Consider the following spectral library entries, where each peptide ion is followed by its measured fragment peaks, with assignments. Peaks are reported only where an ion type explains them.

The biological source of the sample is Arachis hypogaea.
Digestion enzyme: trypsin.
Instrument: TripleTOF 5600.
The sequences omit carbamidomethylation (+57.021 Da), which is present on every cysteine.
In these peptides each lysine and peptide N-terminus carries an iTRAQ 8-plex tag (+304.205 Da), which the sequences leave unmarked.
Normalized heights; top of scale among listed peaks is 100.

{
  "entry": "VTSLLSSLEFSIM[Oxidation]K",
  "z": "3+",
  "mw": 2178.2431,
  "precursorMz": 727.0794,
  "mz_values": [404.288, 451.324, 505.328, 592.366, 598.359, 647.441, 687.437, 694.397, 705.435, 711.432, 818.525, 887.551, 905.567, 974.565, 1074.581],
  "intensity_values": [52, 50, 22, 53, 33, 18, 28, 18, 100, 20, 25, 33, 24, 26, 18],
  "label": ["b1", "y1", "b2", "b3", "y2", "y3-64", "b4-18", "y3-17", "b4", "y3", "b5", "b6-18", "b6", "b7-18", "y6"]
}
Match confidence: confident, 99%

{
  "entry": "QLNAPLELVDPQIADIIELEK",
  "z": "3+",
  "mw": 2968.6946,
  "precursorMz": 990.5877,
  "mz_values": [405.277, 410.238, 433.270, 451.316, 453.271, 525.265, 546.354, 580.349, 660.394, 667.364, 693.436, 731.439, 822.477, 828.497, 935.582, 941.537, 941.582, 1048.653, 1070.607, 1163.679, 1183.680, 1234.717, 1282.778, 1397.794],
  "intensity_values": [14, 13, 95, 50, 16, 44, 39, 40, 100, 15, 40, 18, 25, 12, 26, 22, 20, 11, 12, 16, 38, 26, 26, 36],
  "label": ["a1", "internal PQIA", "b1", "y1", "internal PLEL", "internal PQIAD", "b2", "y2", "b3", "internal PLELVD", "y3", "b4", "y4", "b5", "y5", "y14-18^2", "b6", "y6", "b7", "y7", "b8", "y8", "b9", "b10"]
}
Match confidence: confident, 99%

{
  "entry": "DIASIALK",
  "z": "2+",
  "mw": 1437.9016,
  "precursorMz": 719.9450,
  "mz_values": [305.212, 418.286, 420.236, 451.310, 533.314, 604.372, 635.432, 673.385, 691.393, 776.480, 804.473, 835.552, 875.522, 906.578, 988.616, 1019.678],
  "intensity_values": [32, 23, 100, 56, 36, 31, 21, 37, 49, 18, 40, 29, 27, 20, 29, 29],
  "label": ["cleaved tag", "y5^2", "b1", "y1", "b2", "b3", "y3", "b4-18", "b4", "a5", "b5", "y5", "b6", "y6", "b7", "y7"]
}
Match confidence: confident, 99%

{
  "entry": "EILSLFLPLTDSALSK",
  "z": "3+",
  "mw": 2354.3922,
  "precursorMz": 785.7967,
  "mz_values": [305.215, 434.256, 451.320, 538.347, 547.343, 651.438, 660.431, 722.465, 729.452, 747.464, 809.512, 842.519, 860.533, 924.534, 1007.566, 1007.605, 1025.581, 1120.670, 1235.716],
  "intensity_values": [38, 80, 75, 100, 64, 26, 18, 18, 16, 39, 22, 38, 64, 21, 62, 97, 21, 65, 14],
  "label": ["cleaved tag", "b1", "y1", "y2", "b2", "y3", "b3", "y4", "b4-18", "b4", "y5", "b5-18", "b5", "y6", "y7-18", "b6", "y7", "b7", "y9"]
}
Match confidence: confident, 99%